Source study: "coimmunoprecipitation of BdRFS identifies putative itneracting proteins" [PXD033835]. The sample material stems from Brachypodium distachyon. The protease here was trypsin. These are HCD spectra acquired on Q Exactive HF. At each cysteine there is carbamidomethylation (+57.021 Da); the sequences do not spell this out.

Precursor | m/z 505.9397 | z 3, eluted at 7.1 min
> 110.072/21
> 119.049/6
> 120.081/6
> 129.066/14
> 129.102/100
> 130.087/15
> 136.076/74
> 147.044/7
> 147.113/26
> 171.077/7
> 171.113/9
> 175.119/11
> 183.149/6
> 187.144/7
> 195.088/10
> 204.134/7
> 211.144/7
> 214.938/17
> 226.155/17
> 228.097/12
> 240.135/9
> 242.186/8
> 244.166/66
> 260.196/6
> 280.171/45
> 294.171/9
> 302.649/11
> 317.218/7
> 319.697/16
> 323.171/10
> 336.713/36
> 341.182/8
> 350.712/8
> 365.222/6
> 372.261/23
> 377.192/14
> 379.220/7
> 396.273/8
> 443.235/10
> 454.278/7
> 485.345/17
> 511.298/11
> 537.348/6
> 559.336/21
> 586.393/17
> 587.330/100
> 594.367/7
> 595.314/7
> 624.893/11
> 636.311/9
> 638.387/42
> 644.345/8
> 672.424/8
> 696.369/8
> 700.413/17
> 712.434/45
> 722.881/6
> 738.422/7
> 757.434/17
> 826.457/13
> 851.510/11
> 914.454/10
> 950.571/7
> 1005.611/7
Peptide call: AGNEGHVLNLGHGIK (prob. 0.90)
Formula: C65H106N22O20; Calculated mass: 1514.7954 Da; Precursor mass error: +1.2 ppm; Bonds covered: 10 of 14; Taxon: Brachypodium distachyon; Observed mass: 1514.797 Da
Peaks accounted for: 129.102 y1-18, 147.113 y1, 110.072 imm H, 130.087 y1-17, 129.066 b2, 511.298 y5, 851.510 y8, 242.186 y2-18, 317.218 y3, 454.278 y4, 738.422 y7, 950.571 y9, 722.881 y14^2+, 260.196 y2